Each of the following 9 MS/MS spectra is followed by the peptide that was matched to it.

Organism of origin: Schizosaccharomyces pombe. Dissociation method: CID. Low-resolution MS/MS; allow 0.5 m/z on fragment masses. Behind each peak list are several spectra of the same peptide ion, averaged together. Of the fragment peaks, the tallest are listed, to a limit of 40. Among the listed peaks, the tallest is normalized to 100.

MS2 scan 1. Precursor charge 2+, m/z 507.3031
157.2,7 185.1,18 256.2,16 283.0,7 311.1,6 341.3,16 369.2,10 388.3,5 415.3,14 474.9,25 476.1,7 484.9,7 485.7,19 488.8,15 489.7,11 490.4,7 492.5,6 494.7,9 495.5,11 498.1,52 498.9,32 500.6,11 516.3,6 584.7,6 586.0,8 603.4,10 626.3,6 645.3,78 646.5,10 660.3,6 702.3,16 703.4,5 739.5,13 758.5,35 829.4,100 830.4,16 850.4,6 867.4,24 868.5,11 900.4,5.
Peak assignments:
m/z 388.3: y3 +LQK
m/z 516.3: y4 +Q
m/z 645.3: y5 +E
m/z 758.5: y6 +I
m/z 829.4: y7 +A
m/z 415.3: y7²⁺
m/z 900.4: y8 +A
m/z 185.1: b2 +LA
m/z 256.2: b3 +A
m/z 369.2: b4 +I
m/z 626.3: b6 +EQ
m/z 739.5: b7 +L
m/z 867.4: b8 +Q
m/z 850.4: b8-NH3
m/z 157.2: a2
m/z 830.4: y7 13C
m/z 868.5: b8 13C
Ranking:
- LAAIEQLQK, confident
PTMs: none; Molecular formula: C45H80N12O14; Bonds covered: 8 of 8

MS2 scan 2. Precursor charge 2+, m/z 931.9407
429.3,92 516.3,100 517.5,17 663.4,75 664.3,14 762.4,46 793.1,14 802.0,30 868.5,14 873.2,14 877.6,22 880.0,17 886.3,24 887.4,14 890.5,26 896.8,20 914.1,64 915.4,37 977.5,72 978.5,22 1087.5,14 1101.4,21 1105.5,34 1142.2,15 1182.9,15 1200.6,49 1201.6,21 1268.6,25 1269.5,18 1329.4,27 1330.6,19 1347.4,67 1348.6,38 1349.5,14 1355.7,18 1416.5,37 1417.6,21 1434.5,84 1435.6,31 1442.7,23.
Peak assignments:
m/z 429.3: y4
m/z 516.3: y5 +S
m/z 663.4: y6 +F
m/z 762.4: y7 +V
m/z 890.5: y8 +Q
m/z 977.5: y9 +S
m/z 1105.5: y10 +Q
m/z 1268.6: y11 +Y
m/z 1355.7: y12 +S
m/z 1442.7: y13 +S
m/z 802.0: y14²⁺ +C(+57.02)
m/z 886.3: b7
m/z 1101.4: b9 +SQ
m/z 1200.6: b10 +V
m/z 1347.4: b11 +F
m/z 1434.5: b12 +S
m/z 1087.5: y10-H2O
m/z 793.1: y14-H2O²⁺
m/z 868.5: b7-H2O
m/z 664.3: y6 13C
m/z 887.4: b7 13C
m/z 978.5: y9 13C
m/z 1201.6: b10 13C
m/z 1269.5: y11 13C
m/z 1348.6: b11 13C
m/z 1435.6: b12 13C
Ranking:
- LFC(+57.02)SSYQSQVFSPGQK, confident
PTMs: carbamidomethylation on C3; Molecular formula: C83H123N21O26S; Bonds covered: 11 of 15

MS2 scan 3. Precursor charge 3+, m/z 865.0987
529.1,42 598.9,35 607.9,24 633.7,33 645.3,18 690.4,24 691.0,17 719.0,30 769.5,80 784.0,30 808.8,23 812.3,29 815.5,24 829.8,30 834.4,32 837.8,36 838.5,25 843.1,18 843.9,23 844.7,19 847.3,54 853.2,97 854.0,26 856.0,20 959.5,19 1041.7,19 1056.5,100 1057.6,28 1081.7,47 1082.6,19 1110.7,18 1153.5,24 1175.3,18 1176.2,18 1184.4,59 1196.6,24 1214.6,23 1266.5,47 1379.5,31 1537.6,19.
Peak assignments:
m/z 645.3: y5
m/z 815.5: y7 +GL
m/z 959.5: y9 +GS
m/z 1056.5: y10 +P
m/z 529.1: y10²⁺
m/z 1214.6: y12 +GT
m/z 607.9: y12²⁺
m/z 1184.4: y22²⁺
m/z 1153.5: b10
m/z 1266.5: b11 +I
m/z 1379.5: b12 +I
m/z 690.4: b12²⁺
m/z 719.0: b13²⁺ +G
m/z 1537.6: b14 +T
m/z 769.5: b14²⁺
m/z 1081.7: b21²⁺
m/z 1110.7: y21-H2O²⁺
m/z 808.8: b15-H2O²⁺
m/z 1057.6: y10 13C
Ranking:
- LLEM(+15.99)ESYAEAIIGTPGSGLNVEQR, fairly confident
PTMs: oxidation on M4; Molecular formula: C111H181N29O40S; Bonds covered: 10 of 23

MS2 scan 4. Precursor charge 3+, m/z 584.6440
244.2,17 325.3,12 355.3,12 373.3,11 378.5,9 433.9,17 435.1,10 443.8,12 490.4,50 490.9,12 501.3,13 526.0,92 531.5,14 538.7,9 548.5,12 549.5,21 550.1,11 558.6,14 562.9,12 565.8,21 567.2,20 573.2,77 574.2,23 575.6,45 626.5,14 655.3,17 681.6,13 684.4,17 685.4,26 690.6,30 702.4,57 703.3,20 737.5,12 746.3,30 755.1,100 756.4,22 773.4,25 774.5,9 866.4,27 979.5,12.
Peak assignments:
m/z 244.2: y2 +PK
m/z 373.3: y3 +E
m/z 501.3: y4 +Q
m/z 702.4: y6 +NS
m/z 773.4: y7 +A
m/z 443.8: y8²⁺ +I
m/z 325.3: b3 +KPV
m/z 737.5: b7
m/z 866.4: b8 +E
m/z 433.9: b8²⁺
m/z 979.5: b9 +I
m/z 490.4: b9²⁺
m/z 526.0: b10²⁺ +A
m/z 626.5: b12²⁺ +NS
m/z 690.6: b13²⁺ +Q
m/z 755.1: b14²⁺ +E
m/z 355.3: y3-H2O
m/z 684.4: y6-H2O
m/z 685.4: y6-NH3
m/z 756.4: y7-NH3
m/z 681.6: b13-H2O²⁺
m/z 746.3: b14-H2O²⁺ or b14-NH3²⁺
m/z 703.3: y6 13C
m/z 774.5: y7 13C
Ranking:
- KPVPSDIEIANSQEPK, confident
PTMs: none; Molecular formula: C76H126N20O27; Bonds covered: 8 of 15

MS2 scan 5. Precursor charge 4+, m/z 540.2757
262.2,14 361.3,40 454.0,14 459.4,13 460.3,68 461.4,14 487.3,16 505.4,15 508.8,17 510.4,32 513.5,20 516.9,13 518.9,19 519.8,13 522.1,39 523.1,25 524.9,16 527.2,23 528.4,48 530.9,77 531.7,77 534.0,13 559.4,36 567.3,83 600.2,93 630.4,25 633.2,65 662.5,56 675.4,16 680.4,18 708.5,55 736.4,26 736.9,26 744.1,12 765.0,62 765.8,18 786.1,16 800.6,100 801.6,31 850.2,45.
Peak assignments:
m/z 262.2: y2 +SR
m/z 361.3: y3 +V
m/z 559.4: y5 +VV
m/z 630.4: y6 +A
m/z 487.3: y9²⁺ +DDI
m/z 530.9: y10²⁺ +S
m/z 708.5: b13²⁺
m/z 765.0: b14²⁺ +I
m/z 510.4: b14³⁺
m/z 600.2: b17³⁺ +AVV
m/z 633.2: b18³⁺ +V
m/z 460.3: y4 or b4
m/z 534.0: y15³⁺ or b15³⁺
m/z 567.3: y16³⁺ or b16³⁺
m/z 800.6: y15²⁺ or b15²⁺
m/z 850.2: y16²⁺ or b16²⁺
Ranking:
- KPSM(+15.99)VHDSVTSDDIAVVVSR, confident
PTMs: oxidation on M4; Molecular formula: C90H152N26O33S; Bonds covered: 7 of 19

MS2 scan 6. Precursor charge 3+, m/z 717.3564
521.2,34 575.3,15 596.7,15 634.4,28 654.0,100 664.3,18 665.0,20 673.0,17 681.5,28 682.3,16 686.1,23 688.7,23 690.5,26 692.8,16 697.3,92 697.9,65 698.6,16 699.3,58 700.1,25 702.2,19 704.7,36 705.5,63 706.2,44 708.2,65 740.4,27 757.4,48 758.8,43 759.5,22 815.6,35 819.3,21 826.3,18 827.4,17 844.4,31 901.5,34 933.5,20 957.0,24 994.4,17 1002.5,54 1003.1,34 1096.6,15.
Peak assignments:
m/z 521.2: y4
m/z 634.4: y5 +L
m/z 705.5: y6 +A
m/z 819.3: y7 +N
m/z 933.5: y8 +N
m/z 1096.6: y9 +Y
m/z 654.0: y11²⁺ +PI
m/z 697.3: y12²⁺ +S
m/z 757.4: b7
m/z 844.4: b8 +S
m/z 758.8: b14²⁺
m/z 815.6: b15²⁺ +L
m/z 1002.5: b18²⁺ +DC(+57.02)V
m/z 740.4: b7-NH3
Ranking:
- LQSQSNVSPIYNNALDC(+57.02)VK, fairly confident
PTMs: carbamidomethylation on C17; Molecular formula: C91H148N26O32S; Bonds covered: 9 of 18

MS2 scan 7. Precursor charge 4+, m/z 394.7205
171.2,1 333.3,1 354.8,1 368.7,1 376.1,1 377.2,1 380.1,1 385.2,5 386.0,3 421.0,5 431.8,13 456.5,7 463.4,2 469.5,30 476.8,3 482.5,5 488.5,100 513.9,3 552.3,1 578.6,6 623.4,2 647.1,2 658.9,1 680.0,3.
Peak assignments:
m/z 421.0: y8²⁺
m/z 456.5: y9²⁺ +A
m/z 513.9: y10²⁺ +D
m/z 647.1: y12²⁺ +HE
m/z 431.8: y12³⁺
m/z 469.5: y13³⁺ +I
m/z 488.5: y14³⁺ +G
m/z 623.4: b12²⁺
m/z 680.0: b13²⁺ +L
Ranking:
- LGIHEDAANRPALAK, confident
PTMs: none; Molecular formula: C68H114N22O21; Bonds covered: 8 of 14

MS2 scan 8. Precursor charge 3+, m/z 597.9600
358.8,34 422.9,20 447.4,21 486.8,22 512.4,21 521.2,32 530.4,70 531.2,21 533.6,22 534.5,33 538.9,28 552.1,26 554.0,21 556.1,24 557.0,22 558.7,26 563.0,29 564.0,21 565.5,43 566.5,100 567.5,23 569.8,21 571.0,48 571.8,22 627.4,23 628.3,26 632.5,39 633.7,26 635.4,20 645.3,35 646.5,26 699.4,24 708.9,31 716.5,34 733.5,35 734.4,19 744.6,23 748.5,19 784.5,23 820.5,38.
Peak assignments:
m/z 447.4: y5
m/z 632.5: y7 +GQ
m/z 733.5: y8 +T
m/z 820.5: y9 +S
m/z 538.9: y11²⁺ +QQ
m/z 645.3: b6
m/z 716.5: b7 +A
m/z 486.8: b9²⁺ +QQ
m/z 530.4: b10²⁺ +S
m/z 708.9: b14²⁺
m/z 744.6: b15²⁺ +A
m/z 627.4: b6-H2O
m/z 628.3: b6-NH3
m/z 699.4: b7-NH3
m/z 734.4: y8 13C
Ranking:
- QM(+15.99)IANAAQQSTGQAAASK, fairly confident
PTMs: oxidation on M2; Molecular formula: C71H122N24O28S; Bonds covered: 8 of 17

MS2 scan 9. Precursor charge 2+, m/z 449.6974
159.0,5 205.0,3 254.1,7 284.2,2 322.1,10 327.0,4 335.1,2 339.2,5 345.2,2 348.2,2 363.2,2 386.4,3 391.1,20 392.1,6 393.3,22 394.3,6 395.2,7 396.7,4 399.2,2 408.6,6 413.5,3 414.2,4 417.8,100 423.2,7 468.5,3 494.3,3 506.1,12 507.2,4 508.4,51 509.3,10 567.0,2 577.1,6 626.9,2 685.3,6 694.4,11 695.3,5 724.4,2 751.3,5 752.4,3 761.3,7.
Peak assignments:
m/z 322.1: y2 +FR
m/z 393.3: y3 +A
m/z 508.4: y4 +D
m/z 694.4: y5 +W
m/z 751.3: y6 +G
m/z 205.0: b2 +M(+15.99)G
m/z 391.1: b3 +W
m/z 506.1: b4 +D
m/z 577.1: b5 +A
m/z 724.4: b6 +F
m/z 363.2: a3
m/z 159.0: imm(W)
m/z 392.1: b3 13C
m/z 394.3: y3 13C
m/z 507.2: b4 13C
m/z 509.3: y4 13C
m/z 695.3: y5 13C
m/z 752.4: y6 13C
Ranking:
- M(+15.99)GWDAFR, confident
PTMs: oxidation on M1; Molecular formula: C40H55N11O11S; Bonds covered: 6 of 6